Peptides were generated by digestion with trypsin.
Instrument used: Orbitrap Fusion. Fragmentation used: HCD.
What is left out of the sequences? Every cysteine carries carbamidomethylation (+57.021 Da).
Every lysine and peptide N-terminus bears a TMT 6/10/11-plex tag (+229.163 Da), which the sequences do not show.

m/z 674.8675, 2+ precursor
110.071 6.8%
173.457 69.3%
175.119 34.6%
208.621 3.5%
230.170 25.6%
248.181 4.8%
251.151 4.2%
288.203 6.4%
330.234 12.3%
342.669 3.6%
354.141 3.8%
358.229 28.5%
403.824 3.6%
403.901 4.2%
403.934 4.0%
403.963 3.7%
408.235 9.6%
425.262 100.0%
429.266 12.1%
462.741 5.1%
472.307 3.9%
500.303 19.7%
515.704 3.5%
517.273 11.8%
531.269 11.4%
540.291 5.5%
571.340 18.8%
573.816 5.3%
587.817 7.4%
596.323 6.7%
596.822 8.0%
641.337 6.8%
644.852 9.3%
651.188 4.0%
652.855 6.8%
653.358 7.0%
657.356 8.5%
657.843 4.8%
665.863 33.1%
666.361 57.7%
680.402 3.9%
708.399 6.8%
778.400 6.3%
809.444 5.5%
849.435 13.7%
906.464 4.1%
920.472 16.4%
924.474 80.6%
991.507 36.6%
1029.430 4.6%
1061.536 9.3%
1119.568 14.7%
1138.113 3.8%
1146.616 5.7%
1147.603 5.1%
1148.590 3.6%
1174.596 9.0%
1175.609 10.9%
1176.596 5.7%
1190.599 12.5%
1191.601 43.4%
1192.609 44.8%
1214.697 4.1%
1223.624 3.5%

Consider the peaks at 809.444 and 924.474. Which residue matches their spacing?
Measured gap 115.030 versus residue mass 115.027: a match to aspartate (D).

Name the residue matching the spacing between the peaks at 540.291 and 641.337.
Taking the difference yields 101.046, in agreement with threonine (T), residue mass 101.048.

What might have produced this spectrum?
  QAAAHTDHLR (confidence 0.99)

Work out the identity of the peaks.
110.071: Imm-H, 175.119: y1, 230.170: whole tag, 251.151: int(HL), 288.203: y2, 330.234: a1, 354.141: int(HTD), 358.229: b1, 408.235: y3-NH3, 425.262: y3, 429.266: b2, 462.741: b7²⁺, 472.307: a3, 500.303: b3, 531.269: b8²⁺, 540.291: y4, 571.340: b4, 587.817: b9²⁺, 641.337: y5, 665.863: precursor-H2O²⁺, 666.361: precursor-NH3²⁺, 680.402: a5, 708.399: b5, 778.400: y6, 809.444: b6, 849.435: y7, 906.464: b7-H2O, 920.472: y8, 924.474: b7, 991.507: y9, 1061.536: b8

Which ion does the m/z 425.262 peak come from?
m/z 425.262, ion y3, the last 3 residues (HLR), charge 1+.

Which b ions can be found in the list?
b1, b2, b3, b4, b5, b6, b7, b8 and b9.